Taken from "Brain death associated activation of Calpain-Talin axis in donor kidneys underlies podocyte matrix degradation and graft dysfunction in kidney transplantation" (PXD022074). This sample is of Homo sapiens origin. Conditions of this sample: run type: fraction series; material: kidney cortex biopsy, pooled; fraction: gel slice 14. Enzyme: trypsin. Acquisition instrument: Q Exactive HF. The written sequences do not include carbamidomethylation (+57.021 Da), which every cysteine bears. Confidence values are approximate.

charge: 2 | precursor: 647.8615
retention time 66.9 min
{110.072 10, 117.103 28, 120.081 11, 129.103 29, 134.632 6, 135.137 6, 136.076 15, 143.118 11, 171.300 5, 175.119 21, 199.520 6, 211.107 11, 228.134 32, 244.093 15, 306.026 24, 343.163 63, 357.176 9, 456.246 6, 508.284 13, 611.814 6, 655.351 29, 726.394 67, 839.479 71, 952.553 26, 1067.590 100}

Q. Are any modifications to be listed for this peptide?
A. No modifications to list.

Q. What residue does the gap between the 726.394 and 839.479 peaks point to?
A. Difference 113.085, in line with leucine or isoleucine (L/I) (residue mass 113.084).

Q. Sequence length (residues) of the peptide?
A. The peptide is 11 residues long.

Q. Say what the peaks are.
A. F immonium (120.081); Y immonium (136.076); y1 (175.119); b2-17 (211.107); b2 (228.134); internal QD (244.093); b3 (343.163); internal QDI (357.176); b4 (456.246); y4 (508.284); y5 (655.351); y6 (726.394); y7 (839.479); y8 (952.553); y9 (1067.590)

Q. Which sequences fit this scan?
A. VQDILAFYLGR
Match confidence: 99%

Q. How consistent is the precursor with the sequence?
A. Compared with the calculated m/z (647.8613), the error amounts to +0.3 ppm.

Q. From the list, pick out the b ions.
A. b2, b3 and b4.

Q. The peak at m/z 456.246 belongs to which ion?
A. It is b4 at m/z 456.246: the first 4 residues (VQDI), charge 1+.

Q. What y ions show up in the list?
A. y1, y4, y5, y6, y7, y8 and y9.